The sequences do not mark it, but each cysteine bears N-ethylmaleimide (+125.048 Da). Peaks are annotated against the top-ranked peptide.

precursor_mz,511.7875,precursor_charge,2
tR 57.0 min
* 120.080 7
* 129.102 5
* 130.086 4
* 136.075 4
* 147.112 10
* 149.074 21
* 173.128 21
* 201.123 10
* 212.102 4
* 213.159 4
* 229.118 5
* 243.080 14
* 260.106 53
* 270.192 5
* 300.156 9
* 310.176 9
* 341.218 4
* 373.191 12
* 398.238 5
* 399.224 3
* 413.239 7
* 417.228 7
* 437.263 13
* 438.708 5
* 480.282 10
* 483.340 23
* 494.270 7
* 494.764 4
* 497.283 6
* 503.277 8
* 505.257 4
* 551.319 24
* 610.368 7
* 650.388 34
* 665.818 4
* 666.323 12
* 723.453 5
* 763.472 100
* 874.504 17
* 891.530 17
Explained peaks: {"y1-H2O": 129.102, "y1-NH3": 130.086, "imm Y": 136.075, "y1": 147.112, "internal-LV": 213.159, "b2-NH3": 243.080, "b2": 260.106, "y2": 310.176, "internal-QLV": 341.218, "b3": 373.191, "y4": 480.282, "precursor-NH3++": 503.277, "y5": 551.319, "y6": 650.388, "y7": 763.472, "y8-NH3": 874.504, "y8": 891.530}
Best match: MQLVAGLYK - 99%
Formula: C47H79N11O12S
Precursor mass error: -2.5 ppm
Backbone bonds with an ion: 7 of 8
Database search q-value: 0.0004
Precursor neutral mass: 1021.560 Da
Order not shown by the fragments: G6-L7

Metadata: Organisms in this study: Yarrowia lipolytica and Rhodotorula toruloides. Experimental condition: strain: IFO0880; material: cells; method: label-free data-dependent acquisition, Orbitrap Fusion Lumos. Proteins were proteolysed with trypsin. Acquired with HCD fragmentation.